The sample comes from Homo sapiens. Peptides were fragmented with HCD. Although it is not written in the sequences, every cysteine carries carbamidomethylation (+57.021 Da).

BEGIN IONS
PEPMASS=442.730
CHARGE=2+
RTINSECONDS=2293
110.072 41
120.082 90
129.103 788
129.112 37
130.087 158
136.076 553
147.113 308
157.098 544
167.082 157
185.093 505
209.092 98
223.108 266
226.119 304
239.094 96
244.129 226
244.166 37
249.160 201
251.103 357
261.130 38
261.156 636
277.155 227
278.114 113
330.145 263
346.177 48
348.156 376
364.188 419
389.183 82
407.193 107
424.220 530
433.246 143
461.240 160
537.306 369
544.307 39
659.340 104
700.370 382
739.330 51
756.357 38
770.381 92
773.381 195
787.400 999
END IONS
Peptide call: PSYLYNK, 0.99
Monoisotopic mass: 883.4440 Da | Cleavages seen: 6 of 6 | From protein: Leucine-rich repeat-containing protein 28 (LRRC28, Q86X40) | Protein's organism: Homo sapiens | Measured neutral mass: 883.445 Da | Order not fixed by the main ion series: none
Peaks accounted for: y1 (147.113) | y2 (261.156) | y3 (424.220) | y4 (537.306) | y5 (700.370) | y6 (787.400) | b2 (185.093) | b3 (348.156) | b4 (461.240) | y1-H2O (129.103) | y1-NH3 (130.087) | y2-NH3 (244.129) | y3-NH3 (407.193) | b2-H2O (167.082) | b3-H2O (330.145) | a2 (157.098) | a4 (433.246) | SY-CO internal (223.108) | YL-CO internal (249.160) | SY internal (251.103) | YL internal (277.155) | YN internal (278.114) | SYL-H2O internal (346.177) | SYL internal (364.188) | imm Y (136.076)